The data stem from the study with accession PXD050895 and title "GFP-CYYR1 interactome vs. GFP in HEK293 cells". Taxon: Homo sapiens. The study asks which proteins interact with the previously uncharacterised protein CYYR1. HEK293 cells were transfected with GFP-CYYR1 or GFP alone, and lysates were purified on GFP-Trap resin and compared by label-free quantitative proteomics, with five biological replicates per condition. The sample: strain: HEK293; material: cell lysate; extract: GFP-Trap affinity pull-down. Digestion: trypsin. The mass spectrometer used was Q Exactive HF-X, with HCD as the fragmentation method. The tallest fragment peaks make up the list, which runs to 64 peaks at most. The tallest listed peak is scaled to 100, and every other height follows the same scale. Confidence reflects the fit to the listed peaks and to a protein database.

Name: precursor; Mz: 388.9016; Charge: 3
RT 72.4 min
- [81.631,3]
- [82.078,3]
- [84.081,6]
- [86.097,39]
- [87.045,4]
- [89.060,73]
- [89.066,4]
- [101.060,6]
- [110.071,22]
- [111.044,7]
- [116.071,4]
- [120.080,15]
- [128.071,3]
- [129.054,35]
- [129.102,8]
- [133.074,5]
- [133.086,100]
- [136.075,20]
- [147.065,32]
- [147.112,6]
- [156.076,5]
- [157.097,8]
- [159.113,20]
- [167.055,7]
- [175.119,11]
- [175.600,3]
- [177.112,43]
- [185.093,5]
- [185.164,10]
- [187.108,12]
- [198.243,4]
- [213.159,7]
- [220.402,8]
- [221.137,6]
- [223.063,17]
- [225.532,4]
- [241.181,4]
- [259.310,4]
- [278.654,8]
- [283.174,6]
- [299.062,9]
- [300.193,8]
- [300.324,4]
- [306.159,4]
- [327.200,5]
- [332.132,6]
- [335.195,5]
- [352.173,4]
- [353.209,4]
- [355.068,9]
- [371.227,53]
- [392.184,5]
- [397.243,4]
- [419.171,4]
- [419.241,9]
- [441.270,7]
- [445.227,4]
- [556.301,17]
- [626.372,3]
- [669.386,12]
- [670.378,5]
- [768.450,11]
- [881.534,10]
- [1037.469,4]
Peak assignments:
86.097 imm L/I
110.071 imm H
157.097 a2
175.119 y1
185.093 b2
278.654 y4++
300.193 int. SVL
306.159 y2
335.195 y5++
397.243 b4
419.241 y3
441.270 y7++
556.301 y4
669.386 y5
768.450 y6
881.534 y7
Rank 1: PSVLVIHLMR [very high, 98%]
Modifications: none
Molecular formula: C53H93N15O12S
Calculated mass: 1163.6849 Da
Precursor mass error: -1.6 ppm
Explained intensity: 23%
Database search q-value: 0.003
Protein: Ubiquitin carboxyl-terminal hydrolase 24 (USP24, Q9UPU5)
Protein positions: 1878-1887
Termini: one end was not made by the enzyme
Residues whose order the peaks leave open: P1-S2